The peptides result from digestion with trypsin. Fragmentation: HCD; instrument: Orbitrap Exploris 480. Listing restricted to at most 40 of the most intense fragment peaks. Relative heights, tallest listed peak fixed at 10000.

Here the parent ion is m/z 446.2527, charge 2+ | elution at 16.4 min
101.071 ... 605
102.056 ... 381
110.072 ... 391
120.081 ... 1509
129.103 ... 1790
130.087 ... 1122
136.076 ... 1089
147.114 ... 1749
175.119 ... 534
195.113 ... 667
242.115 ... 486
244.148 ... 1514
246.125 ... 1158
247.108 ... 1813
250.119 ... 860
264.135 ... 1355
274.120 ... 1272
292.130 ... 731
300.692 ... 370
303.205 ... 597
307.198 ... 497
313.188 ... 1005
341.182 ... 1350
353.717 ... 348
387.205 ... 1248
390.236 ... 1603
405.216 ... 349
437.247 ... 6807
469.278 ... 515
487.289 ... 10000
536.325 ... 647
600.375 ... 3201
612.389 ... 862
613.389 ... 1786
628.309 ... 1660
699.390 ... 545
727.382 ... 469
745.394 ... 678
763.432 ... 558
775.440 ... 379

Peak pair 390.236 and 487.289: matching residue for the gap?
Difference 97.053, in line with proline (P) (residue mass 97.053).

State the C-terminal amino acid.
K, that is, lysine.

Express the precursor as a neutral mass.
By the relation M = (m/z − 1.00728) × 2, M is 890.491 Da.

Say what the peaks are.
y1	147.11
y3	303.21
y4	390.24
y5	487.29
y5 2+	244.15
y6	600.38
y6 2+	300.69
y7	763.43
b2	292.13
b3	405.22
b7	745.39
y1-H2O	129.10
y1-NH3	130.09
y5-H2O	469.28
b2-H2O	274.12
b3-H2O	387.21
b6-H2O	628.31
b7-H2O	727.38
a1	101.07
a2	264.14
parent-H2O 2+	437.25
PSG internal	242.12
PSGV internal	341.18
imm(Y)	136.08

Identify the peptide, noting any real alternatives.
- QYLPSGVK | 99%